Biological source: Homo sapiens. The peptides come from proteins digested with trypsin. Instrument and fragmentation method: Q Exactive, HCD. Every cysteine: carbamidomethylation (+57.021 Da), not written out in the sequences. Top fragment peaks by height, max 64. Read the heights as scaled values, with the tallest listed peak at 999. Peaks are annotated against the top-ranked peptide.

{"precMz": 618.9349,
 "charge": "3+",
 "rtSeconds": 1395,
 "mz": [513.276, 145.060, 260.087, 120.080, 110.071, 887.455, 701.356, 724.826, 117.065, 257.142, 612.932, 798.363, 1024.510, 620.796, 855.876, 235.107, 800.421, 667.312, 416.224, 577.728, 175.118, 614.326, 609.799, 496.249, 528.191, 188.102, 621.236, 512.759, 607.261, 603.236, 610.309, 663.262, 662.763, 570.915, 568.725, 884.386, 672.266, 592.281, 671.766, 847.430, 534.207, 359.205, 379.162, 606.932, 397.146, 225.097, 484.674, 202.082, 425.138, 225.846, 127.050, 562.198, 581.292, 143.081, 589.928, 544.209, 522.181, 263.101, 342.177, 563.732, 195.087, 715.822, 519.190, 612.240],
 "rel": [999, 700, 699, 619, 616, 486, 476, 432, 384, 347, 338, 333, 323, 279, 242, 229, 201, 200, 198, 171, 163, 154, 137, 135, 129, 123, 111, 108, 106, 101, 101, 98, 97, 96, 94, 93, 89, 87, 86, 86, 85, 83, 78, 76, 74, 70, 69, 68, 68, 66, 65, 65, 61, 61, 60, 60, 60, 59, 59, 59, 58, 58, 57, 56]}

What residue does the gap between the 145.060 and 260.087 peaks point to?
The gap is 115.027, which matches aspartate (D), residue mass 115.027.

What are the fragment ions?
175.118 [y1], 359.205 [y3], 416.224 [y4], 513.276 [y5], 257.142 [y5^2+], 614.326 [y6], 701.356 [y7], 800.421 [y8], 887.455 [y9], 1024.510 [y10], 512.759 [y10^2+], 581.292 [y11^2+], 609.799 [y12^2+], 667.312 [y13^2+], 724.826 [y14^2+], 798.363 [y15^2+], 855.876 [y16^2+], 570.915 [y16^3+], 884.386 [y17^2+], 589.928 [y17^3+], 145.060 [b2], 260.087 [b3], 522.181 [b5], 484.674 [b9^2+], 528.191 [b10^2+], 577.728 [b11^2+], 621.236 [b12^2+], 671.766 [b13^2+], 342.177 [y3-17], 496.249 [y5-17], 715.822 [y14-18^2+], 127.050 [b2-18], 519.190 [b10-18^2+], 568.725 [b11-18^2+], 612.240 [b12-18^2+], 662.763 [b13-18^2+], 117.065 [a2], 612.932 [precursor-18^3+], 195.087 [internal GH], 225.097 [internal HS], 235.107 [internal DF-28], 263.101 [internal DF], 425.138 [internal DDGH], 110.071 [imm H], 120.080 [imm F], 663.262 [b13-18^2+ isotope], 672.266 [b13^2+ isotope]

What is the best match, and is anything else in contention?
SGDFDDGHHSVSTPGPSR
Estimated confidence: almost certain